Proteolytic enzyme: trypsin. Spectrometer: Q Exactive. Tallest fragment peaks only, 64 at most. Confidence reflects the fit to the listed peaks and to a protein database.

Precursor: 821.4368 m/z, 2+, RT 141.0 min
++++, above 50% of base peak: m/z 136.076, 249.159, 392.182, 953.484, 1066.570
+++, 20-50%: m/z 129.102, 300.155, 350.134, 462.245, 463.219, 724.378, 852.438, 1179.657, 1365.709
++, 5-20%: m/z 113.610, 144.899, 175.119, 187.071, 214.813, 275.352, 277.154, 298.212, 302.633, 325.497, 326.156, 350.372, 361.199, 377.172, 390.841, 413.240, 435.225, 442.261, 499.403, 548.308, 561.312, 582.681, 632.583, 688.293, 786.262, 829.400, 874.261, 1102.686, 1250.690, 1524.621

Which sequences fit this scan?
LYDALLTQYVTWR [almost certain, 99%]

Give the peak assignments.
  136.076 imm. Y
  175.119 y1
  187.071 DA internal
  249.159 a2
  277.154 b2
  298.212 ALL internal
  300.155 DAL internal
  350.134 YDA internal
  361.199 y2
  392.182 b3
  413.240 DALL internal
  435.225 a4
  462.245 y3
  463.219 b4
  561.312 y4
  724.378 y5
  852.438 y6
  953.484 y7
  1066.570 y8
  1179.657 y9
  1250.690 y10
  1365.709 y11